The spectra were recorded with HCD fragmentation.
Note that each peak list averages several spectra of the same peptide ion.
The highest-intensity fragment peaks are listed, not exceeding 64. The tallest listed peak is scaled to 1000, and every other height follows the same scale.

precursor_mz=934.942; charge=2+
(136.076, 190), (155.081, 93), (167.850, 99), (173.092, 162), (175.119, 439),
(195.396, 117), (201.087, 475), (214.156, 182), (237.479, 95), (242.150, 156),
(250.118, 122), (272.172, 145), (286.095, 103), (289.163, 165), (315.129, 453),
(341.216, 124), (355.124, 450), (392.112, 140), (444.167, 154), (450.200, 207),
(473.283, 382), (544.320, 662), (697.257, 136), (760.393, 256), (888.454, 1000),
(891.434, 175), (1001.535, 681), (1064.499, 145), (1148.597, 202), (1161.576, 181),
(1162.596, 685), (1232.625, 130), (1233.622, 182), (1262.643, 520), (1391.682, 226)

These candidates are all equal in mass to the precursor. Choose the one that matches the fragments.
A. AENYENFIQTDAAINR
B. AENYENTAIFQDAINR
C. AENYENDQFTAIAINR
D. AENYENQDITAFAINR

A, that is, AENYENFIQTDAAINR.

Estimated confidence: 99%
Assigned peaks: 136.076 imm(Y) | 173.092 a2 | 175.119 y1 | 201.087 b2 | 214.156 internal-IQ-CO | 242.150 internal-IQ | 289.163 y2 | 315.129 b3 | 473.283 y4 | 544.320 y5 | 760.393 y7 | 888.454 y8 | 1001.535 y9 | 1148.597 y10 | 1262.643 y11 | 1391.682 y12